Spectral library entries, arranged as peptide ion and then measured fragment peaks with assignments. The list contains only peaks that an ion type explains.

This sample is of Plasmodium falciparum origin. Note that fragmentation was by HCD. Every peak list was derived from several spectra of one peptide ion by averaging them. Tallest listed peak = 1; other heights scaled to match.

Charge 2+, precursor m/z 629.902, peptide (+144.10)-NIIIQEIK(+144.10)
1. 145.109/0.44 (tag ion)
2. 231.157/0.10 (a1)
3. 259.152/0.61 (b1)
4. 291.215/0.85 (y1)
5. 344.241/0.15 (a2)
6. 372.236/0.55 (b2)
7. 404.299/1.00 (y2)
8. 457.325/0.28 (a3)
9. 485.320/0.71 (b3)
10. 515.331/0.28 (y3-H2O)
11. 533.342/0.39 (y3)
12. 570.409/0.06 (a4)
13. 598.405/0.40 (b4)
14. 621.393/0.12 (parent-NH3++)
15. 643.389/0.24 (y4-H2O)
16. 644.373/0.54 (y4-NH3)
17. 661.401/0.47 (y4)
18. 726.464/0.13 (b5)
19. 774.484/0.75 (y5)
20. 855.505/0.15 (b6)
21. 887.569/0.47 (y6)
22. 1000.652/0.15 (y7)
ID confidence: 99%

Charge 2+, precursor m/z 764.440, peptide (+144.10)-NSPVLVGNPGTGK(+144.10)
1. 145.108/0.27 (tag ion)
2. 169.134/0.05 (internal PV-CO)
3. 197.129/0.05 (internal PV)
4. 231.157/0.04 (a1)
5. 259.152/0.24 (b1)
6. 284.161/0.03 (internal SPV)
7. 291.215/0.24 (y1)
8. 310.213/0.06 (internal PVL)
9. 318.190/0.06 (a2)
10. 346.185/0.23 (b2)
11. 348.237/0.21 (y2)
12. 449.285/0.10 (y3)
13. 506.307/0.07 (y4)
14. 514.312/0.12 (a4)
15. 525.279/0.03 (b4-NH3)
16. 542.307/0.40 (b4)
17. 585.349/0.08 (y5-H2O)
18. 603.360/1.00 (y5)
19. 627.396/0.11 (a5)
20. 655.391/0.38 (b5)
21. 717.403/0.10 (y6)
22. 754.460/0.17 (b6)
23. 755.935/0.09 (parent-NH3++)
24. 756.419/0.06 (y7-H2O)
25. 774.424/0.48 (y7)
26. 811.481/0.04 (b7)
27. 873.493/0.22 (y8)
28. 925.522/0.08 (b8)
29. 986.577/0.15 (y9)
30. 1085.646/0.03 (y10)
31. 1182.698/0.13 (y11)
32. 1269.729/0.06 (y12)
ID confidence: 99%

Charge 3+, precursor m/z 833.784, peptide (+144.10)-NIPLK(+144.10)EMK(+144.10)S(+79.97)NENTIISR
1. 145.107/0.08 (tag ion)
2. 175.118/0.08 (y1)
3. 259.153/0.28 (b1)
4. 262.151/0.03 (y2)
5. 344.242/0.06 (a2)
6. 372.237/0.12 (b2)
7. 375.235/0.03 (y3)
8. 693.931/0.03 (b8++)
9. 694.436/0.04 (b8++ isotope)
10. 703.411/0.03 (y6)
11. 709.881/0.05 (y11-H3PO4++)
12. 728.443/0.03 (b9-H3PO4++)
13. 801.126/1.00 (parent-H3PO4+++)
14. 910.501/0.04 (y13-H3PO4++)
15. 946.492/0.03 (y8)
16. 967.044/0.03 (y14-H3PO4++)
17. 1015.573/0.31 (y15-H3PO4++)
18. 1072.114/0.04 (y16-H3PO4++)
ID confidence: 99%

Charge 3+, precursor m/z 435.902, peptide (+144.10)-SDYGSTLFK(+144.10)
1. 136.076/0.23 (imm(Y))
2. 145.109/0.22 (tag ion)
3. 232.142/0.07 (b1)
4. 291.217/1.00 (y1)
5. 347.171/0.51 (b2)
6. 438.286/0.91 (y2)
7. 482.240/0.09 (a3)
8. 510.235/0.17 (b3)
9. 551.372/0.09 (y3)
10. 567.257/0.19 (b4)
11. 636.279/0.22 (b5-H2O)
12. 654.290/0.06 (b5)
13. 737.328/0.07 (b6-H2O)
ID confidence: 99%

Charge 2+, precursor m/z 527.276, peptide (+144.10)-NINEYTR
1. 145.108/0.38 (tag ion)
2. 175.119/0.21 (y1)
3. 259.152/0.21 (b1)
4. 439.230/0.62 (y3)
5. 486.280/0.31 (b3)
6. 518.757/0.43 (parent-NH3++)
7. 568.272/0.31 (y4)
8. 587.325/0.19 (a4)
9. 615.322/0.81 (b4)
10. 682.315/1.00 (y5)
11. 778.382/0.19 (b5)
12. 795.394/0.75 (y6)
ID confidence: 99%